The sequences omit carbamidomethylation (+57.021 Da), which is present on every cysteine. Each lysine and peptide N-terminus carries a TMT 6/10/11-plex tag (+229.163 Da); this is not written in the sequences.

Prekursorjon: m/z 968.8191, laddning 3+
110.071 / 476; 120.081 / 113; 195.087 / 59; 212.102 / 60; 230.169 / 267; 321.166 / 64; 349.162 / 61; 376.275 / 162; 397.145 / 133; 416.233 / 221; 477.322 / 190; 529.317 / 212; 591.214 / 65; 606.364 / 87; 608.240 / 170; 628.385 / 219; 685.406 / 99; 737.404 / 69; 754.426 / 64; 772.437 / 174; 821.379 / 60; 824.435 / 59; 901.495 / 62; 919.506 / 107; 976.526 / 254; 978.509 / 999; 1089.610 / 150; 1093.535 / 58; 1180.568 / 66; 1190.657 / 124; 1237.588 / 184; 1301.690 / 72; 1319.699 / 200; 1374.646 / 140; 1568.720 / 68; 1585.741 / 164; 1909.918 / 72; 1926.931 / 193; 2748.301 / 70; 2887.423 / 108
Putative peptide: GEIVGSFGLTEPNHGSDPGSMETK
Chance of being right: 0.99
Modified residues: only the fixed ones
Formula: C119[13C]8H200N30[15N]2O43S
Matched intensity: 94%
Bonds covered: 20 of 23
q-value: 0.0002
Measured neutral mass: 2903.435 Da
Peak labels: y1 at 376.28, y2 at 477.32, y3 at 606.36, y4 at 737.40, y5 at 824.44, y7 at 978.51, y8 at 1093.54, y9 at 1180.57, y10 at 1237.59, y11 at 1374.65, y13 at 1585.74, b2 at 416.23, b3 at 529.32, b4 at 628.39, b5 at 685.41, b6 at 772.44, b7 at 919.51, b8 at 976.53, b9 at 1089.61, b10 at 1190.66, b11 at 1319.70, b17 at 1926.93, y13-NH3 at 1568.72, b6-H2O at 754.43, b7-H2O at 901.50, b11-H2O at 1301.69, b17-NH3 at 1909.92, internal HG at 195.09, internal PN at 212.10, internal PNH at 349.16, internal HGSD at 397.15, internal PNHGSD at 608.24, imm. H at 110.07, imm. F at 120.08, tag ion at 230.17

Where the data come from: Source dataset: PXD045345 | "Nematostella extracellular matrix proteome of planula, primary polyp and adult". Organism(s): Nematostella vectensis. Conditions of this sample: material: decellularized mesoglea (extracellular matrix). Peptides were produced with trypsin as the protease. Instrument used: Q Exactive.